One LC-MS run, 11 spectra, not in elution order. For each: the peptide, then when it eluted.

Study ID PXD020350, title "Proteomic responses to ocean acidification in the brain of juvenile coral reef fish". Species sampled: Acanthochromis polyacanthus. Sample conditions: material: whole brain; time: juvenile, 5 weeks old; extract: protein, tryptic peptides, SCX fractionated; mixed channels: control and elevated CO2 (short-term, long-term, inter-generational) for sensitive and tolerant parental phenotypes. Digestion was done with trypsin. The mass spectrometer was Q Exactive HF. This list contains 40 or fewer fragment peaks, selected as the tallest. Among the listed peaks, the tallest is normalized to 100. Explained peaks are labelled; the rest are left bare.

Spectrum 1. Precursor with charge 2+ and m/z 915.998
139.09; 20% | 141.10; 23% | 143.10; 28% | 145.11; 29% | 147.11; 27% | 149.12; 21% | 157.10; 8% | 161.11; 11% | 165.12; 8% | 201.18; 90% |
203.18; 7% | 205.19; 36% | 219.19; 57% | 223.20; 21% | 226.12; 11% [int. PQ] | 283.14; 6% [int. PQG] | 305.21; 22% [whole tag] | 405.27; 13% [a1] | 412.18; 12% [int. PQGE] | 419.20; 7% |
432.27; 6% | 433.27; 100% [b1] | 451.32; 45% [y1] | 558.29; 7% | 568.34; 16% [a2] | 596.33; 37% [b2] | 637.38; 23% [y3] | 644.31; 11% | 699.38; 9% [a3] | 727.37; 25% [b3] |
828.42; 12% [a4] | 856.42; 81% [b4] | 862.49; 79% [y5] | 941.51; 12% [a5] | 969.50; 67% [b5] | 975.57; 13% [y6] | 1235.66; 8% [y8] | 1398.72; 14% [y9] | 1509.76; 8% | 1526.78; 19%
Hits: {"(itraq8)-QYMELPQGEK(itraq8)": "99%"}
Elution time: 21.2 minutes

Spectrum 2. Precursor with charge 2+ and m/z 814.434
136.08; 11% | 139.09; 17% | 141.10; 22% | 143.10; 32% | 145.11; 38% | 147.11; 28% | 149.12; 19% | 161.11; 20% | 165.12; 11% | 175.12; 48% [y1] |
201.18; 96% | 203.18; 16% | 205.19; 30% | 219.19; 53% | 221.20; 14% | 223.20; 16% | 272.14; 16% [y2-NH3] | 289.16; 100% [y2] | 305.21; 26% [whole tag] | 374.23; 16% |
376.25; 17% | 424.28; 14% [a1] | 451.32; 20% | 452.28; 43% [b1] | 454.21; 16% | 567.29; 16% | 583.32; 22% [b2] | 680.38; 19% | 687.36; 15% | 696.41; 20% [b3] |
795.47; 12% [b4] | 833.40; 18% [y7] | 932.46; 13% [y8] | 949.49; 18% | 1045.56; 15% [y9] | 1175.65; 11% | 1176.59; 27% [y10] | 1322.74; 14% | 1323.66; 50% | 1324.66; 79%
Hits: {"(itraq8)-FMLVMNALDNR": "99%"}
Elution time: 41.3 minutes

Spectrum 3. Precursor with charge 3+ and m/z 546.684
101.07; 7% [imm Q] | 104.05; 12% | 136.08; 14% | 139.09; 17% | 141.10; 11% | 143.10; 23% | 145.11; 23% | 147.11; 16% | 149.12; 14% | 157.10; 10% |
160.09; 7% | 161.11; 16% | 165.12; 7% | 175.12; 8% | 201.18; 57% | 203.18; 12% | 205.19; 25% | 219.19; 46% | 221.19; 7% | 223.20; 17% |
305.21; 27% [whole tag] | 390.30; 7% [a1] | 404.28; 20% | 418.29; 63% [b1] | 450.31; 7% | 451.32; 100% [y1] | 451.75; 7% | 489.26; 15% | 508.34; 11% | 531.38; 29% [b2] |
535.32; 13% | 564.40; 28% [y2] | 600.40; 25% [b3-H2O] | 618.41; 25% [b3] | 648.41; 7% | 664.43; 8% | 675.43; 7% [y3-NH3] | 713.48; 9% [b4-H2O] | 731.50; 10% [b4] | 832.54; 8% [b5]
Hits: {"(itraq8)-LLSLTNQLK(itraq8)": "99%"}
Elution time: 32.1 minutes

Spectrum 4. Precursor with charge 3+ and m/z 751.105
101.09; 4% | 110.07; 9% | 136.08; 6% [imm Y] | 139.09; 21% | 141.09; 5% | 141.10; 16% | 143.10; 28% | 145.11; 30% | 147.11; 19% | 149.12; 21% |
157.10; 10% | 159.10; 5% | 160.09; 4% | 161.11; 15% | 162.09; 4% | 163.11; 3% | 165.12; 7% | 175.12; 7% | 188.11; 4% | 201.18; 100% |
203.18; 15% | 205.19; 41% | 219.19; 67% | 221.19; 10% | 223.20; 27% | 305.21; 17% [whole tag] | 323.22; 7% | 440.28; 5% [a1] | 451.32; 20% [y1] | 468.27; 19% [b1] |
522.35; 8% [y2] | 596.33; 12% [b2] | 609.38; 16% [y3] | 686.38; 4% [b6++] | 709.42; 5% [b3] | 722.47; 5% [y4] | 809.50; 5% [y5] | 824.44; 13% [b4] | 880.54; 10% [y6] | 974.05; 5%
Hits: {"(itraq8)-YQLDK(itraq8)DASISAK(itraq8)": "99%"}
Elution time: 18.8 minutes

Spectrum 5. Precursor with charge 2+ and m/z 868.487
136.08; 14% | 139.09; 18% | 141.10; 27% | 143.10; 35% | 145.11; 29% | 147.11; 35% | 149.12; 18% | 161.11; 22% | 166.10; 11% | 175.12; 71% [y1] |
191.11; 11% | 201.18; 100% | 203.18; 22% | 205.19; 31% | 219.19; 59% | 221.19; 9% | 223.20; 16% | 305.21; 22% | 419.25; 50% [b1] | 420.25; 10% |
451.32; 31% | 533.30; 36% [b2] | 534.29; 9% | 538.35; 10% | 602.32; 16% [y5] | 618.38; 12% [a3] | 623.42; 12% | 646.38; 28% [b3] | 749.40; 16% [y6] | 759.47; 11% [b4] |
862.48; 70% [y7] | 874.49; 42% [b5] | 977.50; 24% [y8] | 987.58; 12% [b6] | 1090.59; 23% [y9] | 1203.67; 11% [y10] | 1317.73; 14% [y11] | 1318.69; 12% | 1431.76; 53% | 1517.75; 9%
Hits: {"(itraq8)-NNLLDLFGQIER": "99%"}
Elution time: 38.9 minutes

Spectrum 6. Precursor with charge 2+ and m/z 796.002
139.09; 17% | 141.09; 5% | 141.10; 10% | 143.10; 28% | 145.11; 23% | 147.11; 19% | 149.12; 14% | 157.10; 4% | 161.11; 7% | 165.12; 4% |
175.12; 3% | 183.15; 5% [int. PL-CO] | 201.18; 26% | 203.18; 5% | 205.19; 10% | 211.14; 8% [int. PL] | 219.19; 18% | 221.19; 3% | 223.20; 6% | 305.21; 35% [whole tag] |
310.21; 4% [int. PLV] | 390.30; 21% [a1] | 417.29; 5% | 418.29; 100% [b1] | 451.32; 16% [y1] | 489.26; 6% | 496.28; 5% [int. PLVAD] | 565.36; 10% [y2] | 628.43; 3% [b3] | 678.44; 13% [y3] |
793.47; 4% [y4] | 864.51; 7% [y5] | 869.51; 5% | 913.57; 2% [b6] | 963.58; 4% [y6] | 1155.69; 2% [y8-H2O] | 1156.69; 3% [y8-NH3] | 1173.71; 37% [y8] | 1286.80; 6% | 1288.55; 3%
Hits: {"(itraq8)-IPLVADLNK(itraq8)": "99%"}
Elution time: 29.8 minutes

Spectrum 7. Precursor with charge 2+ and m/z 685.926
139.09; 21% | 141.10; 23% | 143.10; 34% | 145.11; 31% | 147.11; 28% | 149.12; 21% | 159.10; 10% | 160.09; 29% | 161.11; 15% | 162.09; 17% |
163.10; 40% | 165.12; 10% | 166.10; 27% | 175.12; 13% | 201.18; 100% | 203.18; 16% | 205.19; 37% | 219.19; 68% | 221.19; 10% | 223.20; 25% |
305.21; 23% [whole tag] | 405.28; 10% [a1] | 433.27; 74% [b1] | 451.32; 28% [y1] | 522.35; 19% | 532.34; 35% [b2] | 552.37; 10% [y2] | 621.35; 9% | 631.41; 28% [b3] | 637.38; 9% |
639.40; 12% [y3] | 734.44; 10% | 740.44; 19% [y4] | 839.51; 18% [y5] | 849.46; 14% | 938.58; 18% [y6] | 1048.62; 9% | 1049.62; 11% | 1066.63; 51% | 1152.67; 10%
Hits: {"(itraq8)-QVVTSTK(itraq8)": "99%"}
Elution time: 11.6 minutes

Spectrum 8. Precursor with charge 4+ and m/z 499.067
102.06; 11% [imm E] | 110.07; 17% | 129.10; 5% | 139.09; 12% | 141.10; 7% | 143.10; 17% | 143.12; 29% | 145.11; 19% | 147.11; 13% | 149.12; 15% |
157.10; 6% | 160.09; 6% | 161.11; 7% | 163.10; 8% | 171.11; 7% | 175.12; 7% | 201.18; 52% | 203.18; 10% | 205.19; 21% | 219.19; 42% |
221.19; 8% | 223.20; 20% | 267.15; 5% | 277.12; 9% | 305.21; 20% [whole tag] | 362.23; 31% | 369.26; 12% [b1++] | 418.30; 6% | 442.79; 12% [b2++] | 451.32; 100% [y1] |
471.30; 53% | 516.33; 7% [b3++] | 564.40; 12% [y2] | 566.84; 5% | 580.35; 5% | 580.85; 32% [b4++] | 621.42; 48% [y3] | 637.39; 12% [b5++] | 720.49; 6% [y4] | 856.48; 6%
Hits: {"(itraq8)-K(itraq8)FFELVGLK(itraq8)": "90%"}
Elution time: 30.8 minutes

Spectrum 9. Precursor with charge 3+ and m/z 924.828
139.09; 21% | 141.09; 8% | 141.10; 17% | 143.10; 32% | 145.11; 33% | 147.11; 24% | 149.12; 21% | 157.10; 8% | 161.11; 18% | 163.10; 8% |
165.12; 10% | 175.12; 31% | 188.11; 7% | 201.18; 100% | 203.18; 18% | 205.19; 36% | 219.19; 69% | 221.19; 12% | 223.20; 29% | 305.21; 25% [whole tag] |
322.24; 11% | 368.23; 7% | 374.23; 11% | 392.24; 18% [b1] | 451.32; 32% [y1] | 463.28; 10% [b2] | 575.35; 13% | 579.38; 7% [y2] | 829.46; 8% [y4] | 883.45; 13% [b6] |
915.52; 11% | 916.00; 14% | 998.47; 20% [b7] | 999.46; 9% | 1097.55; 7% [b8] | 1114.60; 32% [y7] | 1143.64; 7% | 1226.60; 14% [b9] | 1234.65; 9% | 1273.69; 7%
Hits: {"(itraq8)-SAGTFDDVEK(itraq8)PTSSYQK(itraq8)": "99%"}
Elution time: 19.3 minutes

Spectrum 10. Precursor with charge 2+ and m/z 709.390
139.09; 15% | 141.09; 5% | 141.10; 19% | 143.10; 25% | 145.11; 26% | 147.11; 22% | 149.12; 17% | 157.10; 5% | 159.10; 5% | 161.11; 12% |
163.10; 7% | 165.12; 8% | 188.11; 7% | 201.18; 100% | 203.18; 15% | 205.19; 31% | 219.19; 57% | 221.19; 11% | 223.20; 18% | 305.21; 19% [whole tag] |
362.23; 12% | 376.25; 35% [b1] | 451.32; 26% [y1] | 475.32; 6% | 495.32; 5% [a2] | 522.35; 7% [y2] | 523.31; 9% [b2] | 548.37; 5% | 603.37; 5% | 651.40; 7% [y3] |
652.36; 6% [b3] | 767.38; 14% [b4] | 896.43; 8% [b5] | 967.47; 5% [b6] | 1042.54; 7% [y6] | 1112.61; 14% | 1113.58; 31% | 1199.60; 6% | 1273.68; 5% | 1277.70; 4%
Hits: {"(itraq8)-AFEDEAK(itraq8)": "99%"}
Elution time: 15.5 minutes

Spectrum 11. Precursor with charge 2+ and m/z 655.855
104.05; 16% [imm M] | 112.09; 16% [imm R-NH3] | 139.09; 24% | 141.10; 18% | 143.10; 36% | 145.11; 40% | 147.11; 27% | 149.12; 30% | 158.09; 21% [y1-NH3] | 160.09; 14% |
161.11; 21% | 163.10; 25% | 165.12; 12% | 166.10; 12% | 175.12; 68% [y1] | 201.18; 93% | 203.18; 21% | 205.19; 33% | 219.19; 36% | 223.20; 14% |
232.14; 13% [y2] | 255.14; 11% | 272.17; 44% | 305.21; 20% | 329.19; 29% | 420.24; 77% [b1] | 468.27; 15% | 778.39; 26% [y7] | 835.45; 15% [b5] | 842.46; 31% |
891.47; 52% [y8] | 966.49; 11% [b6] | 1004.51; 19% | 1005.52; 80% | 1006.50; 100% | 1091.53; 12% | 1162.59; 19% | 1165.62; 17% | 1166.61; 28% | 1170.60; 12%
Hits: {"(itraq8)-DISSQMIGR": "99%"}
Elution time: 19.1 minutes